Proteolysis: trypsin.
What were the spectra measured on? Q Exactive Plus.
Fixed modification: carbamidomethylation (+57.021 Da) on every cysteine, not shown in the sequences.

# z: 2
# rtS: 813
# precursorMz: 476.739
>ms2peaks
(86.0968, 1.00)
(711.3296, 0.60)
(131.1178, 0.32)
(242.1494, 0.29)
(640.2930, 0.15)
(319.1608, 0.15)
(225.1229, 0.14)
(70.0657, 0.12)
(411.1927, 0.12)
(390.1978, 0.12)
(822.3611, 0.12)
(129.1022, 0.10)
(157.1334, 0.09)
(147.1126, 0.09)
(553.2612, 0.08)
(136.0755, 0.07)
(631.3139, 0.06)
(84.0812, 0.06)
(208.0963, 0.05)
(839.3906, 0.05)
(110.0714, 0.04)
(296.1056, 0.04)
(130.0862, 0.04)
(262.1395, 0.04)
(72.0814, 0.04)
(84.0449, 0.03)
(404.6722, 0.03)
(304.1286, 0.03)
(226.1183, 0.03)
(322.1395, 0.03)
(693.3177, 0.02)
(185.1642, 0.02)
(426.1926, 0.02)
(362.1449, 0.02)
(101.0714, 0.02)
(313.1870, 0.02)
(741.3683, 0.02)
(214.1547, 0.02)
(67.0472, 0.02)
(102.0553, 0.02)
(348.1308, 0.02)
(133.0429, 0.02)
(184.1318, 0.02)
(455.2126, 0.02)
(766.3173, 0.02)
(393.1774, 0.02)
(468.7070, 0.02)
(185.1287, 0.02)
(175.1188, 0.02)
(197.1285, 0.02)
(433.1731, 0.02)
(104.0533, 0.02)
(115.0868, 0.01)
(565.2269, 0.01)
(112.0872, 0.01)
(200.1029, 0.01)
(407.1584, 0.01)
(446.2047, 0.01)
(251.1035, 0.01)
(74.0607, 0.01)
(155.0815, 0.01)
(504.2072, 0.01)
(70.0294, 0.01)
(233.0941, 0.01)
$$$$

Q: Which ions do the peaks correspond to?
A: 84.0449 [imm Q-NH3]; 84.0812 [imm K-NH3]; 86.0968 [imm L/I]; 101.0714 [imm Q]; 129.1022 [y1-H2O]; 130.0862 [y1-NH3]; 136.0755 [imm Y]; 147.1126 [y1]; 200.1029 [int QA]; 214.1547 [a2]; 225.1229 [b2-NH3]; 233.0941 [int SY-H2O]; 242.1494 [b2]; 251.1035 [int SY]; 262.1395 [y2]; 304.1286 [int ASY-H2O]; 313.1870 [b3]; 319.1608 [y3]; 322.1395 [int ASY]; 390.1978 [y4]; 393.1774 [int ASYA]; 407.1584 [int YAGD]; 411.1927 [y8-H2O++]; 553.2612 [y5]; 640.2930 [y6]; 693.3177 [y7-H2O]; 711.3296 [y7]; 822.3611 [y8-NH3]; 839.3906 [y8]

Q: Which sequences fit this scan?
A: LQASYAGDK
Conf.: secure, 99%

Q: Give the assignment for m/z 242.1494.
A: The peak at m/z 242.1494 comes from b2, that is, the first 2 residues (LQ), charge 1+.